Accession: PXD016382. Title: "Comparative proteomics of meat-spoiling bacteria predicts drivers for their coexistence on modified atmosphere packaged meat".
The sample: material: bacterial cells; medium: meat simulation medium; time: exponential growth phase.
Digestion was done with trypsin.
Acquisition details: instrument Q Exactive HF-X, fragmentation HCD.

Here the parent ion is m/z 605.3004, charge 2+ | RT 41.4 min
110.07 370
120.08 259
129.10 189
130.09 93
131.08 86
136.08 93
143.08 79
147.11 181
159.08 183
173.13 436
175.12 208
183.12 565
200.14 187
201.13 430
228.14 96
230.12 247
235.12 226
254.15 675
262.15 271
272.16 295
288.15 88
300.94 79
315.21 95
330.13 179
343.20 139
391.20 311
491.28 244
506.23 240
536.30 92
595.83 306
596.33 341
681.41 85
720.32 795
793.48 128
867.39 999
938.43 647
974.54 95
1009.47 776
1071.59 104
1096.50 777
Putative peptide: ISAAFDVDESR (confident)
Formula: C51H80N14O20 | Monoisotopic mass: 1208.5673 Da | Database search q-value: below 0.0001 | Measured neutral mass: 1208.586 Da
Interpreted peaks:
* 175.12 = y1
* 262.15 = y2
* 391.20 = y3
* 506.23 = y4
* 720.32 = y6
* 867.39 = y7
* 938.43 = y8
* 1009.47 = y9
* 1096.50 = y10
* 201.13 = b2
* 272.16 = b3
* 343.20 = b4
* 183.12 = b2-H2O
* 254.15 = b3-H2O
* 173.13 = a2
* 315.21 = a4
* 131.08 = internal-SA-CO
* 143.08 = internal-AA
* 159.08 = internal-SA
* 230.12 = internal-SAA
* 330.13 = internal-DVD
* 120.08 = immonium F